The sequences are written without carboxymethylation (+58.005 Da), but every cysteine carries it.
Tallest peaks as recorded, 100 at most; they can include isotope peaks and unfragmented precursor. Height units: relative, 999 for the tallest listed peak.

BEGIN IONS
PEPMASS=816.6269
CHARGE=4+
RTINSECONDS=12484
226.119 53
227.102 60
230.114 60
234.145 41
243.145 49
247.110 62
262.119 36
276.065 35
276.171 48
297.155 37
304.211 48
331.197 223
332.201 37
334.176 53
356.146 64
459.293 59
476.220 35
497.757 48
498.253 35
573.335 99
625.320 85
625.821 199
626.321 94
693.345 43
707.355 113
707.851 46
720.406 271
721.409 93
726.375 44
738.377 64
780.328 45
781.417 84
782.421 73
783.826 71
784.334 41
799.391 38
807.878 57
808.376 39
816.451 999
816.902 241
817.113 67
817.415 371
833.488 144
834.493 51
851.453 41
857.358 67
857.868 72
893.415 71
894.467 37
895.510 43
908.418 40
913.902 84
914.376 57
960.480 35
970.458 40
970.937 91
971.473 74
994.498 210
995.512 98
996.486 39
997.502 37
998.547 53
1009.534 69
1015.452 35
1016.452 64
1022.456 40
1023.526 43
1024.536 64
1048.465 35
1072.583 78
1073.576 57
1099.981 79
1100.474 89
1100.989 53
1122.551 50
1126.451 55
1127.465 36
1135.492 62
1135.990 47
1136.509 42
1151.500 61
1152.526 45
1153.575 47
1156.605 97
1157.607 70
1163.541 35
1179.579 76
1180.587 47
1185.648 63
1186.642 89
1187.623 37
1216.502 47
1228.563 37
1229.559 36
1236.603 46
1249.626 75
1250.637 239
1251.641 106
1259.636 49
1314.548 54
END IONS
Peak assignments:
- 234.145: y2
- 276.171: b2
- 331.197: y3
- 332.201: y3 isotope
- 459.293: y4
- 497.757: y8++
- 573.335: y5
- 720.406: y6
- 721.409: y6 isotope
- 780.328: b6
- 783.826: b12++
- 784.334: b12++ isotope
- 833.488: y7
- 834.493: y7 isotope
- 857.358: b13++
- 893.415: b7
- 913.902: b14++
- 970.937: b15++
- 994.498: y8
- 1022.456: b8
- 1048.465: y19-NH3++
- 1099.981: b19++
- 1100.474: b19++ isotope
- 1122.551: y10
- 1135.492: b20++
- 1135.990: b20++ isotope
- 1151.500: b9
- 1179.579: y11
- 1180.587: y11 isotope
- 1236.603: y12
- 1314.548: b10
Suggested sequence: KFTQCNIEEYHDFLNSGGGACLFNKPSK (99%)
Precursor mass error: +2.6 ppm
Share of listed intensity explained: 31%
Backbone bonds with an ion: 21 of 27
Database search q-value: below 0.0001
Source protein: ADAM metallopeptidase domain 22 (ADAM22, A0A8I4A427)
Protein positions: 465-492
Species: Callithrix jacchus

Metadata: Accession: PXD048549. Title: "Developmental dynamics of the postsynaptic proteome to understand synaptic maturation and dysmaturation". Species listed for the study: Callithrix jacchus and Mus musculus. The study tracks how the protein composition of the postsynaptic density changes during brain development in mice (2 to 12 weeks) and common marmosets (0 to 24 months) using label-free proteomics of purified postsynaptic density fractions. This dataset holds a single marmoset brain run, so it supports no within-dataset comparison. Recorded for this sample: health: normal; time: adult; extract: postsynaptic density fraction. The sample was digested using trypsin. Instrument: Q Exactive HF-X; fragmentation: HCD.